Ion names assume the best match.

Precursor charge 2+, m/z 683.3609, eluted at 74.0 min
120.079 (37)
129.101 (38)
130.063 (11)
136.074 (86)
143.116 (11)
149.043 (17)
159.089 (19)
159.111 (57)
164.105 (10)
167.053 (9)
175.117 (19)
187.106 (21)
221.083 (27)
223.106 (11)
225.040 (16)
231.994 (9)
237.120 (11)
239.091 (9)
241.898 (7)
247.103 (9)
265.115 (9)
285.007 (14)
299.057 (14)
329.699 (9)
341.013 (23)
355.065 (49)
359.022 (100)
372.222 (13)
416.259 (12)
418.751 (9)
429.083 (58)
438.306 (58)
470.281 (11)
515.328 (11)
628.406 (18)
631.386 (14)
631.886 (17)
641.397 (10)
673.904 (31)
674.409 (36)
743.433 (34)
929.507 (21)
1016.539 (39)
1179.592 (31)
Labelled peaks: 175.117 (y1+ +R), 416.259 (y3+ +IQ), 515.328 (y4+ +V), 628.406 (y5+ +I), 743.433 (y6+ +D), 372.222 (y6++), 929.507 (y7+ +W), 1016.539 (y8+ +S), 1179.592 (y9+ +Y), 187.106 (b2+ +SV), 159.111 (a2+), 136.074 (Imm-Y), 159.089 (Imm-W)
Sequence: SVYSWDIVIQR (prob. 70%); or SVYSWDLVIQR (prob. 30%)

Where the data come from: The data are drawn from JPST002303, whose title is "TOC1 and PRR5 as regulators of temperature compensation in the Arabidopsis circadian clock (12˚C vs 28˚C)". The sample is from Arabidopsis thaliana. Digestion was done with trypsin. Acquired on Orbitrap Exploris 480 with HCD.